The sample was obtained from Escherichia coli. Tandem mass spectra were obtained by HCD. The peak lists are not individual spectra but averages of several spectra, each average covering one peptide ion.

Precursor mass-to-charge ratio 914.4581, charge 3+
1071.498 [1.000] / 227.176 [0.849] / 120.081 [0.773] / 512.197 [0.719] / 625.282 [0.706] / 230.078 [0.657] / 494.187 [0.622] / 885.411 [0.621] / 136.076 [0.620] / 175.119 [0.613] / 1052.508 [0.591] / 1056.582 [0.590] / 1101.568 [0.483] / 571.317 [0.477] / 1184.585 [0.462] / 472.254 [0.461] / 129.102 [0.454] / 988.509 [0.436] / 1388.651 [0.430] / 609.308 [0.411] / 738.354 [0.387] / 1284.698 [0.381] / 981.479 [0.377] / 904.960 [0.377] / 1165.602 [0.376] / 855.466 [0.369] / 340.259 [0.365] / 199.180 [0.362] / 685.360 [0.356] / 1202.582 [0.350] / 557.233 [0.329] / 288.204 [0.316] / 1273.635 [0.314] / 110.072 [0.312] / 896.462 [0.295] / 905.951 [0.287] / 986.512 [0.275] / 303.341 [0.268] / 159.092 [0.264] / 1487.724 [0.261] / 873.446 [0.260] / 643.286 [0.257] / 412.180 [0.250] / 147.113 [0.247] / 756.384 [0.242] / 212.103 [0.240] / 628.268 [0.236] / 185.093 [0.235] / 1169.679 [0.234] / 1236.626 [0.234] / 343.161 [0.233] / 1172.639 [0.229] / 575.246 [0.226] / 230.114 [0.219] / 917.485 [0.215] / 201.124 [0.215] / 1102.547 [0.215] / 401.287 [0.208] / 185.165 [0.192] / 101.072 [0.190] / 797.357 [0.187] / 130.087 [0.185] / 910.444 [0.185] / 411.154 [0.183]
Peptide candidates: {"VTDDIGRRQTFN(+0.98)TAIAAIM(+15.99)ELM(+15.99)NK": "50%", "VTDDIGR(+0.98)RQTFNTAIAAIM(+15.99)ELM(+15.99)NK": "20%", "VTDDIGRR(+0.98)QTFNTAIAAIM(+15.99)ELM(+15.99)NK": "15%"}
Source protein: Leucine--tRNA ligase (leuS, P07813)
Residues: 712-735
Taxon: Escherichia coli
Ion assignments for the leading candidate: 101.072 = Imm-Q | 120.081 = Imm-F | 129.102 = y1-H2O+ | 130.087 = y1-NH3+ | 147.113 = y1+ | 201.124 = b2+ | 797.357 = y6+ | 896.462 = b8-NH3+ | 905.951 = y16-H2O++ | 910.444 = y7+ | 917.485 = y8-CH4SO+ | 981.479 = y8+ | 988.509 = y9-CH4SO+ | 1052.508 = y9+ | 1102.547 = b20-NH3++ | 1165.602 = y10+ | 1172.639 = y11-CH4SO+ | 1236.626 = y11+ | 1487.724 = b13-H2O+